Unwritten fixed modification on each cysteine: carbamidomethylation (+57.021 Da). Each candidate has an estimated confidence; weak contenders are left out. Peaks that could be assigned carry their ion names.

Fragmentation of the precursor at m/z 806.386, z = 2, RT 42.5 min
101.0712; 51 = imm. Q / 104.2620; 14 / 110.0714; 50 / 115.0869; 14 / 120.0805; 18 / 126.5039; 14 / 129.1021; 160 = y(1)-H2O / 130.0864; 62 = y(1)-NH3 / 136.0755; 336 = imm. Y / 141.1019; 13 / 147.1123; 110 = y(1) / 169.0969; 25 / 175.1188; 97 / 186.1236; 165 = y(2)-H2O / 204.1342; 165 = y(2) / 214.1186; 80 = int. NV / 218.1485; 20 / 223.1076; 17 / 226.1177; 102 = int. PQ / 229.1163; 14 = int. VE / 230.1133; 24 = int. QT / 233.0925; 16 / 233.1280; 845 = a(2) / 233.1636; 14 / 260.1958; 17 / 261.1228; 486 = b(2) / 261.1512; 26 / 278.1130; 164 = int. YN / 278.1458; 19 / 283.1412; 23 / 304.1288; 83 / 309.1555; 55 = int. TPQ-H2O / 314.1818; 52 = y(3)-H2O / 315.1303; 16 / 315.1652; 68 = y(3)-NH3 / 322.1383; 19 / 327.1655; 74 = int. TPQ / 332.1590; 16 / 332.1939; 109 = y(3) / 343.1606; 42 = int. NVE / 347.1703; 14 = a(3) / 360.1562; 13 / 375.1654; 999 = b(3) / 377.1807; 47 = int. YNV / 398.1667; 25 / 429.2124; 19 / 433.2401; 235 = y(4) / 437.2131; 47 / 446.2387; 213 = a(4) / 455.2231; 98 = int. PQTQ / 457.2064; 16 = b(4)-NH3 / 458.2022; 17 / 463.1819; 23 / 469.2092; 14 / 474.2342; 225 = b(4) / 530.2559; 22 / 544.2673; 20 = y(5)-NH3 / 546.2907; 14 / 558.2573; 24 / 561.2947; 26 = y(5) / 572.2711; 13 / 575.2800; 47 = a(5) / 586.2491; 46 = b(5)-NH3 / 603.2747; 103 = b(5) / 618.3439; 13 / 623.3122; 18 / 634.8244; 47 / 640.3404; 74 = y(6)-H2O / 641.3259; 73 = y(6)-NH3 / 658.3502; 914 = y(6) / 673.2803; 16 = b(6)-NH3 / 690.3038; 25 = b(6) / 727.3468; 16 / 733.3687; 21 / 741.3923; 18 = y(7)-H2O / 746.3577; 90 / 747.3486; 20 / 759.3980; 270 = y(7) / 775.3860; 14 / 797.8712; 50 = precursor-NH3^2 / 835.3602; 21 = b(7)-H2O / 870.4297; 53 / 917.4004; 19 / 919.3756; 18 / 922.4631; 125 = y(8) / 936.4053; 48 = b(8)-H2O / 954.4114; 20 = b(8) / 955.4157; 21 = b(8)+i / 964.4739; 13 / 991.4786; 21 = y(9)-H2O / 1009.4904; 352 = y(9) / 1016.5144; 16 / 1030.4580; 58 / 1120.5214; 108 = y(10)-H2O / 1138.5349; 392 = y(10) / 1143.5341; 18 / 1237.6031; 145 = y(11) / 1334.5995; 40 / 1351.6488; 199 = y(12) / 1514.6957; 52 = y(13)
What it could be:
1. PYNVESYTPQTQGK (confidence 0.99)
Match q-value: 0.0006; Taxon: Homo sapiens; Precursor neutral mass: 1610.757 Da; Stretches of unproven order: none

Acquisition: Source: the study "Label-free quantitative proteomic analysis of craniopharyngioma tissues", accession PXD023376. Sample organism: Homo sapiens. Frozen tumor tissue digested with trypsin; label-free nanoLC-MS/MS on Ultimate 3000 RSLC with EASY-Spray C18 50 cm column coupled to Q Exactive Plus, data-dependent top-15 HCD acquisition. Digestion enzyme: trypsin. Note that the data were acquired on Q Exactive Plus with HCD fragmentation.